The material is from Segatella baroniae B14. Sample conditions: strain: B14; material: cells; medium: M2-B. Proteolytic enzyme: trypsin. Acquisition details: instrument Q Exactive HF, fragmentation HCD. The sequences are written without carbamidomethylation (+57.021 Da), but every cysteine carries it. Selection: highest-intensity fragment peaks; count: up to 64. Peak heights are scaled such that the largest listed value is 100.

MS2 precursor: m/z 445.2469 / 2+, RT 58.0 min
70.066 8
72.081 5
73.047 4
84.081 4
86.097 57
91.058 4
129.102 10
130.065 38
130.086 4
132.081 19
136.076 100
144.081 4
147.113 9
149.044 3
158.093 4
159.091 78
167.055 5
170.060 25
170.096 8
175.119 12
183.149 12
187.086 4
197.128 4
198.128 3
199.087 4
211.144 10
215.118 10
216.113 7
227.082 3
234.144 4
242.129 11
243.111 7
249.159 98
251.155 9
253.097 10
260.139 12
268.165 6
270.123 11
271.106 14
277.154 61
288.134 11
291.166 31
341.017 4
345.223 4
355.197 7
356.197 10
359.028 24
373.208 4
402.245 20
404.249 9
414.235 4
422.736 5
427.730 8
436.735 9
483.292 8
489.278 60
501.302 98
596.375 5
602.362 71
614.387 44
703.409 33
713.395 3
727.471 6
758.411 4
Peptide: WTLSGGLR (very high, 99%)
Mass error: -2.8 ppm
Backbone bonds with an ion: 6 of 7
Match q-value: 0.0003
Source protein: TonB-dependent receptor (PBR_1563, D8DTX7)
Residues: 451-458
Organism: Segatella baroniae
Observed mass: 888.479 Da
Interpreted peaks: 86.097 -> imm L/I | 158.093 -> y1-17 | 159.091 -> imm W | 175.119 -> y1 | 260.139 -> a2 | 270.123 -> b2-18 | 288.134 -> b2 | 345.223 -> y3 | 402.245 -> y4 | 436.735 -> parent-17(2+) | 489.278 -> y5 | 602.362 -> y6 | 703.409 -> y7
Further peaks fit a co-eluting peptide: YLIPIGSK (2+, m/z 445.77): 147.113 -> y1 | 234.144 -> y2 | 277.154 -> b2 | 291.166 -> y3 | 404.249 -> y4 | 501.302 -> y5 | 614.387 -> y6 | 727.471 -> y7